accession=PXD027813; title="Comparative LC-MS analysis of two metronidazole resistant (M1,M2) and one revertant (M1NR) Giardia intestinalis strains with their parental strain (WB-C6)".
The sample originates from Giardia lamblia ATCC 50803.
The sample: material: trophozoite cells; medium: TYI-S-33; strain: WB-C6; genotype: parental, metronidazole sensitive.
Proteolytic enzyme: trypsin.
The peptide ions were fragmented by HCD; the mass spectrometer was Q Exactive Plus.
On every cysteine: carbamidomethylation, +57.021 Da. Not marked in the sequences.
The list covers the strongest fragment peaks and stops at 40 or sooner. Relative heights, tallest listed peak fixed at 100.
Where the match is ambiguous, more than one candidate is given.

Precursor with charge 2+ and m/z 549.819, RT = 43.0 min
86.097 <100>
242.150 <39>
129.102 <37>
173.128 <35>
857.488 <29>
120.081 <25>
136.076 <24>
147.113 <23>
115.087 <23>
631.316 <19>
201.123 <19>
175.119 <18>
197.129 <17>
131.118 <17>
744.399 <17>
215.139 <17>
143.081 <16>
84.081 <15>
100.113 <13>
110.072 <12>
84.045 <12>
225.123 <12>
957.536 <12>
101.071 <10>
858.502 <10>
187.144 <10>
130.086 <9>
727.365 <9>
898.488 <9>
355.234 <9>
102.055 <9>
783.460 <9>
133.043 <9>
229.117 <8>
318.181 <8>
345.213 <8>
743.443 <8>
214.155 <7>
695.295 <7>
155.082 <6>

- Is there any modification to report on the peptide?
  The answer is no.

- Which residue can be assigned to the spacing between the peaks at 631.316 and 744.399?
  Delta = 113.083; match: leucine or isoleucine (L/I) (residue mass 113.084).

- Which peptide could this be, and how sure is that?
  LQLIAQQER - almost certain, 98%

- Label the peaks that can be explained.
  [(84.05, "Imm-E-H2O"), (86.10, "Imm-L/I"), (101.07, "Imm-Q"), (102.06, "Imm-E"), (175.12, "y1"), (214.16, "a2"), (225.12, "b2-NH3"), (242.15, "b2"), (355.23, "b3"), (631.32, "y5"), (744.40, "y6"), (857.49, "y7")]

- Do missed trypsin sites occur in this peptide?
  No missed sites.

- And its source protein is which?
  Leucine carboxyl methyltransferase 1 (GL50803_0010516, A8BPQ4, Giardia intestinalis), residues 95 to 103.

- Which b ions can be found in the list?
  b2 and b3.

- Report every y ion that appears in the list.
  y1, y5, y6 and y7.